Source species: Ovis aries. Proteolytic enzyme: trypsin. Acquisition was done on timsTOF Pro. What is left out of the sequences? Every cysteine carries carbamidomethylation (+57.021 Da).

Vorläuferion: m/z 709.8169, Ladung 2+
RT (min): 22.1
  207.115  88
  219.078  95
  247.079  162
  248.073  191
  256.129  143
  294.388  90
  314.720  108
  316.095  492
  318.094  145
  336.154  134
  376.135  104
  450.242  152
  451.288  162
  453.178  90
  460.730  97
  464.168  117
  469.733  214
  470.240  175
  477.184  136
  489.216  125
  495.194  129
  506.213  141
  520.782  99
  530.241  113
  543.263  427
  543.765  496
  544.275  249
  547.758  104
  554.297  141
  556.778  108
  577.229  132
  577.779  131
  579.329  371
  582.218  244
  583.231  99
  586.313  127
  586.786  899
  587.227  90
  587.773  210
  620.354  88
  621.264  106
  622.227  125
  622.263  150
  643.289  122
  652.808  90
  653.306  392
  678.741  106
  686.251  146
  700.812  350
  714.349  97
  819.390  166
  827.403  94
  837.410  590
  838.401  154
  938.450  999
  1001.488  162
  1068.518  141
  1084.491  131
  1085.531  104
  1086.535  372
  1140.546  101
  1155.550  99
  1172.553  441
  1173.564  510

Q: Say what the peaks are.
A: 219.078 is a2; 247.079 is b2; 316.095 is b3-H2O; 336.154 is internal-SFT; 460.730 is y7-H2O++; 469.733 is y7++; 543.263 is y8++; 543.765 is y8++ isotope; 577.779 is y9-H2O++; 579.329 is y4; 582.218 is b5; 586.786 is y9++; 643.289 is y10-H2O++; 700.812 is precursor-H2O++; 819.390 is y6-H2O; 837.410 is y6; 938.450 is y7; 1068.518 is y8-NH3; 1085.531 is y8; 1155.550 is y9-NH3; 1172.553 is y9; 1173.564 is y9 isotope

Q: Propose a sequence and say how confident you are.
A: DMSFTEEEFKR
Assignment confidence: 99%